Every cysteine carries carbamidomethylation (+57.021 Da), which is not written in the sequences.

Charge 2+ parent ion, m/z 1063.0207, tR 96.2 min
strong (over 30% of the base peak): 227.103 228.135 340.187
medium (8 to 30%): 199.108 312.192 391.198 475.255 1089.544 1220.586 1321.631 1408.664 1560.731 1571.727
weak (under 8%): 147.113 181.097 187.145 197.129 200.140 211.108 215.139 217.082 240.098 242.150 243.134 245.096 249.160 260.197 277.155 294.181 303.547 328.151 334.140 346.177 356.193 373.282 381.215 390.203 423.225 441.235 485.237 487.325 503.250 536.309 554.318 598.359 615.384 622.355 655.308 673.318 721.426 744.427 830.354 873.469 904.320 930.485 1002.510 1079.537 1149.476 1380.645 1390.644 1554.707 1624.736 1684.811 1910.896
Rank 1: LTPEIYSTMSEEEQNLLK
Confidence: 0.99
Mods: none | Chemical formula: C92H149N21O34S | Precursor mass error: -1.3 ppm | Intensity explained: 49% | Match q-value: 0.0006 | Neutral mass: 2124.027 Da | Residues the ladder does not order: L1-T2
Labelled peaks: 147.113 -> y1 +K; 260.197 -> y2 +L; 373.282 -> y3 +L; 487.325 -> y4 +N; 615.384 -> y5 +Q; 744.427 -> y6 +E; 873.469 -> y7 +E; 1002.510 -> y8 +E; 1089.544 -> y9 +S; 1220.586 -> y10 +M; 1321.631 -> y11 +T; 1408.664 -> y12 +S; 1571.727 -> y13 +Y; 1684.811 -> y14 +I; 1910.896 -> y16 +PE; 215.139 -> b2 +LT; 312.192 -> b3 +P; 441.235 -> b4 +E; 554.318 -> b5 +I; 598.359 -> y5-NH3; 1390.644 -> y12-H2O; 1554.707 -> y13-NH3; 197.129 -> b2-H2O; 294.181 -> b3-H2O; 423.225 -> b4-H2O; 536.309 -> b5-H2O; 187.145 -> a2; 328.151 -> int(TPE); 340.187 -> int(PEI); 356.193 -> int(QNL); 485.237 -> int(EQNL); 503.250 -> int(PEIY)

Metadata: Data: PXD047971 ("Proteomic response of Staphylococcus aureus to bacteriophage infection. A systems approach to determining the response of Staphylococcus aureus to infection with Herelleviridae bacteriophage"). Source species: Staphylococcus aureus. The protein sample was treated with trypsin for digestion. Spectra were acquired on Q Exactive HF.